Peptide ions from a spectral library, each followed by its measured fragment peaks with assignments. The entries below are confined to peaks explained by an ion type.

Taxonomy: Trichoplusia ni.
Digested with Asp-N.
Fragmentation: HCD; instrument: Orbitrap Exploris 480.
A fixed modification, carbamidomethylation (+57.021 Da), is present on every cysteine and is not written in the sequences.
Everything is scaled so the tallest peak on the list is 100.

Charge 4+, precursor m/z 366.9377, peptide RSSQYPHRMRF
120.08 6 immonium F
136.08 100 immonium Y
226.13 9 b2-18
235.12 3 internal PH
244.14 7 b2
281.82 5 y6^3
303.18 8 a3
305.17 5 y4^2
331.17 17 b3
365.18 9 y5-17^2
373.70 6 y5^2
413.71 14 y6-17^2
422.22 72 y6^2
431.24 17 a4
453.23 5 y3
459.23 28 b4
503.76 13 y7^2
559.27 9 y8-17^2
592.30 5 y4-17
729.36 9 y5-17
Confidence in the match: secure